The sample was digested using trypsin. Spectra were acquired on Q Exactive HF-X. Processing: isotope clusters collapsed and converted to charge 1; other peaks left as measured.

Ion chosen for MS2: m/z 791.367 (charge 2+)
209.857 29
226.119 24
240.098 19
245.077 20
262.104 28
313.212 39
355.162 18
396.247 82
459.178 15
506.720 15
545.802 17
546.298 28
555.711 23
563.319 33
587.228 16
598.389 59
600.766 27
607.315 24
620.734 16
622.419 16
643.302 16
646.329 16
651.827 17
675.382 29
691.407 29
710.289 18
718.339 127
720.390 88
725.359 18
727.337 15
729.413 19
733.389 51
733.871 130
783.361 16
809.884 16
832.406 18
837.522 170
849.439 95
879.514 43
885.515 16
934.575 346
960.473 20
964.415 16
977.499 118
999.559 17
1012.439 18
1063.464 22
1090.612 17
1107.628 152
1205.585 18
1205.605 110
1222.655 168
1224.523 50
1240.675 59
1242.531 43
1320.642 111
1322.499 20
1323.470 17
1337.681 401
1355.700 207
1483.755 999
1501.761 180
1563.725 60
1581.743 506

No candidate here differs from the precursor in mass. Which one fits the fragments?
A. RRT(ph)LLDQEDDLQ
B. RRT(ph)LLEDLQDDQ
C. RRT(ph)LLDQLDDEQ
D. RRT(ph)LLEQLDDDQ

D, RRT(ph)LLEQLDDDQ. b and y ions that find a matching peak: 4 for A, 8 for B, 4 for C and 10 for D.

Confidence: high
Peak assignments: 245.08 -> y2-NH3; 262.10 -> y2; 313.21 -> b2; 396.25 -> b3-H3PO4; 459.18 -> int LDDD; 545.80 -> b8^2+; 587.23 -> y5-H2O; 607.32 -> b4; 622.42 -> b5-H3PO4; 651.83 -> b10-H2O^2+; 718.34 -> b11^2+; 720.39 -> b5; 832.41 -> b6-NH3; 849.44 -> b6; 879.51 -> b7-H3PO4; 960.47 -> b7-NH3; 977.50 -> b7; 1107.63 -> b9-H3PO4; 1205.61 -> b9; 1222.66 -> b10-H3PO4; 1320.64 -> b10; 1337.68 -> b11-H3PO4; 1581.74 -> prec